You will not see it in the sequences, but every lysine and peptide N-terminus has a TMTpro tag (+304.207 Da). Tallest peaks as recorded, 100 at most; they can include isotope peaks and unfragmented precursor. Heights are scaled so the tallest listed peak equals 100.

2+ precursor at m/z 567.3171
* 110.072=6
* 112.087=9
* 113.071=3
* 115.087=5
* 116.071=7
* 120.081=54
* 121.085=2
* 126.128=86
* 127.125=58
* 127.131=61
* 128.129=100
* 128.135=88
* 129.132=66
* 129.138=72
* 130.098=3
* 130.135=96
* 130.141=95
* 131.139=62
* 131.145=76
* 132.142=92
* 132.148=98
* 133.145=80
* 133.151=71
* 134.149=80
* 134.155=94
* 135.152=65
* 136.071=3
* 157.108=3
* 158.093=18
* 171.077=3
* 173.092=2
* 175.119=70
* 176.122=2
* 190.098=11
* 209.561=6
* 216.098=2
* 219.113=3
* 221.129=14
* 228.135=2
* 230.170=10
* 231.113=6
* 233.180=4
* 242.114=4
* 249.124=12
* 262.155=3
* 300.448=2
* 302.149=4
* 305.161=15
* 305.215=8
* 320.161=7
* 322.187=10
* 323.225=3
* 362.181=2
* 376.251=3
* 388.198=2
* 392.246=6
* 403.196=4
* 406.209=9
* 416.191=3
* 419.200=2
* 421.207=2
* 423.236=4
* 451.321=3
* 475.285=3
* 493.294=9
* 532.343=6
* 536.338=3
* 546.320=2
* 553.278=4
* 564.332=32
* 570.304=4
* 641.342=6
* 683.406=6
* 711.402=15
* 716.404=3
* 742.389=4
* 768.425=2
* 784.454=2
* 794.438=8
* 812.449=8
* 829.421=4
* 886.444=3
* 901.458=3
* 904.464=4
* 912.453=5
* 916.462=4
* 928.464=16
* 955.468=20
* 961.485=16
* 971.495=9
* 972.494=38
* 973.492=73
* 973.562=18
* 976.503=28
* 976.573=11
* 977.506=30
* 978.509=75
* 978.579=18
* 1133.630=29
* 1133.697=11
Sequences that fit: {"STAFTFR": "99%"}
Modified residues: only the fixed ones
Chemical formula: C46[13C]7H81N11[15N]2O14
Calculated monoisotopic mass: 1132.6201 Da
Precursor error: -0.4 ppm
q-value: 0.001
Source protein: Ryanodine receptor 2 (RYR2, Q92736)
Precursor neutral mass: 1132.620 Da
Peaks accounted for:
128.129 reporter ion
132.148 reporter ion
130.135 reporter ion
130.141 reporter ion
134.155 reporter ion
132.142 reporter ion
128.135 reporter ion
126.128 reporter ion
133.145 reporter ion
134.149 reporter ion
131.145 reporter ion
129.138 reporter ion
133.151 reporter ion
175.119 y1
129.132 reporter ion
135.152 reporter ion
131.139 reporter ion
127.131 reporter ion
127.125 reporter ion
120.081 Imm-F
564.332 b3
1133.630 precursor
158.093 y1-17
305.161 y2-17
711.402 b4
322.187 y2
406.209 y3-17
493.294 b2
112.087 Imm-R-17
812.449 b5
794.438 b5-18
305.215 whole tag
320.161 TAF internal
392.246 b1
683.406 a4
641.342 y5
742.389 y6
423.236 y3
553.278 y4-17
302.149 TAF-18 internal
570.304 y4
157.108 y1-18
475.285 b2-18
536.338 a3
176.122 y1 iso1
546.320 b3-18
421.207 TAFT internal
784.454 a5
121.085 Imm-F iso1

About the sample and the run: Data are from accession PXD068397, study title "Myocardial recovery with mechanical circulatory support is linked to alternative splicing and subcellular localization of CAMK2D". Sample source (organism): Homo sapiens. Digested with trypsin. Mass spectrometer: Q Exactive HF-X. Peaks come from MaxQuant's processed lists, in which most multiply charged fragments are given as 1+.